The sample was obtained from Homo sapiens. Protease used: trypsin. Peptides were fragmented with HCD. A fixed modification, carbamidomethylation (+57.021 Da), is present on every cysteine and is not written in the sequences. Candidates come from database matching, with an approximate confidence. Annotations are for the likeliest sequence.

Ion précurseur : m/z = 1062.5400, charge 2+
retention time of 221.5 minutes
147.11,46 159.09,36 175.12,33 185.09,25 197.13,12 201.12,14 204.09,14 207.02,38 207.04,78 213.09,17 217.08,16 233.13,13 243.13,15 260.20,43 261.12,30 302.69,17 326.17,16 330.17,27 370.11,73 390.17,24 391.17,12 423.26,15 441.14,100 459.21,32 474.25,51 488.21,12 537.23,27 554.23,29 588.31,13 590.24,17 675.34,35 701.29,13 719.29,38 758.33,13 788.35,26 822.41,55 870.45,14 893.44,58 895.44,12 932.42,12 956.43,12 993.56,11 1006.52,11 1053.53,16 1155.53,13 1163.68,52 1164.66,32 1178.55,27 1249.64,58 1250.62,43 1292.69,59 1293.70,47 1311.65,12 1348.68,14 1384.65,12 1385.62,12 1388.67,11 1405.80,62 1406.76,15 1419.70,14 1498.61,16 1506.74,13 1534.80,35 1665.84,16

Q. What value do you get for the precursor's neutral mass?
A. Neutral mass: 2123.065 Da; formula: (m/z − 1.00728) × 2.

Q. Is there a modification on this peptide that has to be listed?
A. Yes. Mods: deamidation on Q6.

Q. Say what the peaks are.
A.
| m/z | ion |
|---|---|
| 147.11 | y1+ |
| 260.20 | y2+ |
| 423.26 | y3+ |
| 993.56 | y8+ |
| 1163.68 | y10+ |
| 1292.69 | y11+ |
| 1405.80 | y12+ |
| 217.08 | b2+ |
| 330.17 | b3+ |
| 459.21 | b4+ |
| 590.24 | b5+ |
| 719.29 | b6+ |
| 1388.67 | b12+ |
| 701.29 | b6-H2O+ |
| 1053.53 | precursor-H2O++ |

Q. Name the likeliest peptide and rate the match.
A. TDLEMQ[Deamidated]IEGLKEELAYLK
Estimated probability: 99%
Lower-ranked matches: -

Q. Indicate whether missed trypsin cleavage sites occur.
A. Yes; the enzyme missed 1, after K11.